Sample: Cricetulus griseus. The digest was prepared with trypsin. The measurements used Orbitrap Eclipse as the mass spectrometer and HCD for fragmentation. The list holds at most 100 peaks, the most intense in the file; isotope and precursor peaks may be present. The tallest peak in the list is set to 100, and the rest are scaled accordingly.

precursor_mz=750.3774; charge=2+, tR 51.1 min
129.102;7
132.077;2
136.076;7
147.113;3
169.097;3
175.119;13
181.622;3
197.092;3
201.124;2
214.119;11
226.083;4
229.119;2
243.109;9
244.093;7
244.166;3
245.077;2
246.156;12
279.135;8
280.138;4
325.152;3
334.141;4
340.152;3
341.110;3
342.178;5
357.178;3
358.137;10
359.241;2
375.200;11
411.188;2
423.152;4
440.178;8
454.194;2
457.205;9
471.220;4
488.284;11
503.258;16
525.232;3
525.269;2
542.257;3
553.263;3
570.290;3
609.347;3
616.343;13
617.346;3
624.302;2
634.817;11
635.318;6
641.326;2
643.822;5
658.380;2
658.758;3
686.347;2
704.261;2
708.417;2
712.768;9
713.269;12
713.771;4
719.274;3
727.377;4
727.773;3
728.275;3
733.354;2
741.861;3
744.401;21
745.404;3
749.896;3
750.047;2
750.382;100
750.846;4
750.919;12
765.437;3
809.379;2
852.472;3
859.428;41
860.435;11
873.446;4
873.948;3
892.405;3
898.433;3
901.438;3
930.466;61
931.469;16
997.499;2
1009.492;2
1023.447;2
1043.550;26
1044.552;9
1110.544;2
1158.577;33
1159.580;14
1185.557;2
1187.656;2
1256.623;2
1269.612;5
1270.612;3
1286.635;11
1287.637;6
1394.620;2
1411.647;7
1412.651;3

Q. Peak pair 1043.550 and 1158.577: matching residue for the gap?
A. Subtraction gives 115.027, which matches the residue mass of aspartate (D) (115.027).

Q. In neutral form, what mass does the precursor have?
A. First m/z − 1.00728, then × 2: 1498.740 Da.

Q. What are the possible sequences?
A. VNQDLADQLQEAR
Posterior probability: 99%

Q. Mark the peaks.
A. 175.119 = y1; 197.092 = b2-NH3; 201.124 = internal DL-CO; 214.119 = b2; 229.119 = internal DL; 243.109 = internal NQ; 244.093 = internal QD; 246.156 = y2; 325.152 = b3-NH3; 342.178 = b3; 357.178 = internal QDL; 358.137 = internal NQD; 375.200 = y3; 440.178 = b4-NH3; 457.205 = b4; 471.220 = internal NQDL; 503.258 = y4; 553.263 = b5-NH3; 570.290 = b5; 616.343 = y5; 617.346 = y5+i; 624.302 = b6-NH3; 634.817 = y11-H2O^2; 635.318 = y11-H2O^2+i; 641.326 = b6; 643.822 = y11^2; 727.377 = y6-NH3; 741.861 = p-NH3^2; 744.401 = y6; 745.404 = y6+i; 750.382 = p^2; 859.428 = y7; 860.435 = y7+i; 930.466 = y8; 931.469 = y8+i; 997.499 = b9; 1043.550 = y9; 1044.552 = y9+i; 1158.577 = y10; 1159.580 = y10+i; 1269.612 = y11-NH3; 1270.612 = y11-NH3+i; 1286.635 = y11; 1287.637 = y11+i

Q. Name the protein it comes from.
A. Nesprin-2 (Syne2, A0A9J7G3Y9), residues 5366 to 5378; the same sequence is also encoded elsewhere (other genes: 2).

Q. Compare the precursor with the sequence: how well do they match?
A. The error is +1.8 ppm, given a calculated m/z of 750.3761.

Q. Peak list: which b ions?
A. b2, b3, b4, b5, b6 and b9.

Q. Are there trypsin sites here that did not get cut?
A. It has none.